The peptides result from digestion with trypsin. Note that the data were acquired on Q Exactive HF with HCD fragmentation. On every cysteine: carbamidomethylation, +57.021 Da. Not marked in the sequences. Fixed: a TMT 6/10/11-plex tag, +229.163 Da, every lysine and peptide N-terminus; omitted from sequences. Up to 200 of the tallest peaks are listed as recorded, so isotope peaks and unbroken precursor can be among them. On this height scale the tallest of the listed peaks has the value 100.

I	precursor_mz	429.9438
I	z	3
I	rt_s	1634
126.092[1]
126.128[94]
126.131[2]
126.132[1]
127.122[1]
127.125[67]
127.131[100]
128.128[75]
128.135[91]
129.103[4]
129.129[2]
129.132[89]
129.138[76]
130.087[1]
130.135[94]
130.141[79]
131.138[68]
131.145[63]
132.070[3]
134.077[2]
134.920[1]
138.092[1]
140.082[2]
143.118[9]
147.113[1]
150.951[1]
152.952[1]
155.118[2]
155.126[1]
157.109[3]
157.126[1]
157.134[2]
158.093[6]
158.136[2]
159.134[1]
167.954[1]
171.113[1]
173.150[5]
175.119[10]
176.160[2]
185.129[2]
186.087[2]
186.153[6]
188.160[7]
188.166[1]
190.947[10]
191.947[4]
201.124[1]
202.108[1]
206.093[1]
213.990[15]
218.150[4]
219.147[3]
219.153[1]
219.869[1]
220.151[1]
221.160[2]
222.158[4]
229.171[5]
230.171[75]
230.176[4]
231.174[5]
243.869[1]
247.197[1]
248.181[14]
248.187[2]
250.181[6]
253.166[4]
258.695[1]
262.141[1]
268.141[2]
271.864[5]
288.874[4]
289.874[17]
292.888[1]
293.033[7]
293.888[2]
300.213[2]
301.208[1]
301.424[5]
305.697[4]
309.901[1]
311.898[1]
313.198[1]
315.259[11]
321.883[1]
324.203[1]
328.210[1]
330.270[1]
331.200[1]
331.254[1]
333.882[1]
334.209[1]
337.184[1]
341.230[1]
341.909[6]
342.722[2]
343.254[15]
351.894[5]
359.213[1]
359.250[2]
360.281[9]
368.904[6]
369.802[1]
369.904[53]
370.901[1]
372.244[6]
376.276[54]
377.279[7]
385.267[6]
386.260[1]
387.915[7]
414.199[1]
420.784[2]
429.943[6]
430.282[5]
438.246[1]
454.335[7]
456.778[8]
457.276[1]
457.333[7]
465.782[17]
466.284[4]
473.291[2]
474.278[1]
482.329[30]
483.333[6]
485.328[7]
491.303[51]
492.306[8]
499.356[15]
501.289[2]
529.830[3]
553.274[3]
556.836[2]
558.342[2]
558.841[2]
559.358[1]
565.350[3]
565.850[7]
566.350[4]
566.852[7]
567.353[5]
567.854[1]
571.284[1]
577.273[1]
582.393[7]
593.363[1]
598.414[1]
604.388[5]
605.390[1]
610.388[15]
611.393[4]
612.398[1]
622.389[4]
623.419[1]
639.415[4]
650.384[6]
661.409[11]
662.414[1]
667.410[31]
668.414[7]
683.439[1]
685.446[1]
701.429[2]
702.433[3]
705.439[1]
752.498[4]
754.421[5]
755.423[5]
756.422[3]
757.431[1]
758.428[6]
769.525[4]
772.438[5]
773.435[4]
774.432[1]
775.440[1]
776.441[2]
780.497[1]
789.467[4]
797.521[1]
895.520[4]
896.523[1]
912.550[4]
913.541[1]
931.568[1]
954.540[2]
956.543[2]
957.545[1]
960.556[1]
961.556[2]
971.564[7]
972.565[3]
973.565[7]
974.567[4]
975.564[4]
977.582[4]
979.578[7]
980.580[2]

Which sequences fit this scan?
LRQGIDK
Reliability: 99%

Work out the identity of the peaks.
* 126.128 = reporter ion
* 126.131 = reporter ion
* 126.132 = reporter ion
* 127.122 = reporter ion
* 127.125 = reporter ion
* 127.131 = reporter ion
* 128.128 = reporter ion
* 128.135 = reporter ion
* 129.129 = reporter ion
* 129.132 = reporter ion
* 129.138 = reporter ion
* 130.135 = reporter ion
* 130.141 = reporter ion
* 131.138 = reporter ion
* 131.145 = reporter ion
* 230.171 = cleaved tag
* 231.174 = cleaved tag+i
* 250.181 = b2^2
* 305.697 = b3-17^2
* 315.259 = a1
* 334.209 = b4-17^2
* 342.722 = b4^2
* 343.254 = b1
* 359.250 = y1-17
* 376.276 = y1
* 377.279 = y1+i
* 414.199 = internal-QGID
* 429.943 = prec^3
* 430.282 = prec^3+i
* 456.778 = b6^2
* 457.276 = b6^2+i
* 473.291 = y6^2
* 474.278 = y2-17
* 482.329 = b2-17
* 483.333 = b2-17+i
* 491.303 = y2
* 492.306 = y2+i
* 499.356 = b2
* 604.388 = y3
* 605.390 = y3+i
* 610.388 = b3-17
* 611.393 = b3-17+i
* 612.398 = b3-17+2i
* 661.409 = y4
* 662.414 = y4+i
* 667.410 = b4-17
* 668.414 = b4-17+i
* 769.525 = a5
* 772.438 = y5-17
* 773.435 = y5-17+i
* 774.432 = y5-17+2i
* 775.440 = y5-17+3i
* 780.497 = b5-17
* 789.467 = y5
* 797.521 = b5
* 895.520 = b6-17
* 896.523 = b6-17+i
* 912.550 = b6

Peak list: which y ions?
y1, y2, y3, y4, y5 and y6.